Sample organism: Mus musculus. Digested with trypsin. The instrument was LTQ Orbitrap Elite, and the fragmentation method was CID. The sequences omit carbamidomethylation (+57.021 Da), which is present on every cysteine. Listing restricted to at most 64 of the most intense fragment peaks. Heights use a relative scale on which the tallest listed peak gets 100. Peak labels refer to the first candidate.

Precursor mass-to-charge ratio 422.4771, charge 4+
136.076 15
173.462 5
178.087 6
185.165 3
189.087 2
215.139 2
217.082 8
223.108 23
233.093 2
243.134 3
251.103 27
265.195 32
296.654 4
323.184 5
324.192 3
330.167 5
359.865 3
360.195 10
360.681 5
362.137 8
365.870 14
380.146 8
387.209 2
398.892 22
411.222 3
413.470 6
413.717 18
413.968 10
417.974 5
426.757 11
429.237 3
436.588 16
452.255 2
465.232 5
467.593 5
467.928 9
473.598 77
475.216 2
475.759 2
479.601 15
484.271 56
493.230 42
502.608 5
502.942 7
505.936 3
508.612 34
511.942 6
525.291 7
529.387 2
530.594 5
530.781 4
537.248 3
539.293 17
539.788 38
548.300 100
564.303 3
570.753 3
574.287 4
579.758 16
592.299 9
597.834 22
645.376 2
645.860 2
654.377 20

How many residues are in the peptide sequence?
The peptide is 14 residues long.

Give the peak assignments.
y4 529.387 | y4²⁺ 265.195 | y7²⁺ +HAD 426.757 | y8²⁺ +N[+0.9840] 484.271 | y8³⁺ 323.184 | y9²⁺ +Q 548.300 | y9³⁺ 365.870 | y10²⁺ +V 597.834 | y10³⁺ 398.892 | y11²⁺ +L 654.377 | y11³⁺ 436.588 | y12³⁺ +E 479.601 | y13³⁺ +S 508.612 | b2 +YS 251.103 | b3 +E 380.146 | b4 +L 493.230 | b5 +V 592.299 | b10²⁺ 579.758 | y8-NH3²⁺ 475.759 | y9-H2O²⁺ 539.293 | y9-NH3²⁺ 539.788 | y11-H2O²⁺ 645.376 | y11-NH3²⁺ 645.860 | b2-H2O 233.093 | b3-H2O 362.137 | b4-H2O 475.216 | b5-H2O 574.287 | b10-H2O²⁺ 570.753 | a2 223.108 | a5 564.303 | precursor-H2O⁴⁺ 417.974 | SE-CO internal 189.087 | EL-CO internal 215.139 | SE internal 217.082 | EL internal 243.134 | SEL internal 330.167 | SELV internal 429.237 | imm(Y) 136.076

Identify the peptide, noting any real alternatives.
YSELVQN[+0.9840]HADLLRK
Posterior probability: 98%
Could also be: none in contention

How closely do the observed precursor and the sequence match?
Calculation gives m/z 422.4757, hence an error of +3.3 ppm.

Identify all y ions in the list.
y4, y7, y8, y9, y10, y11, y12 and y13.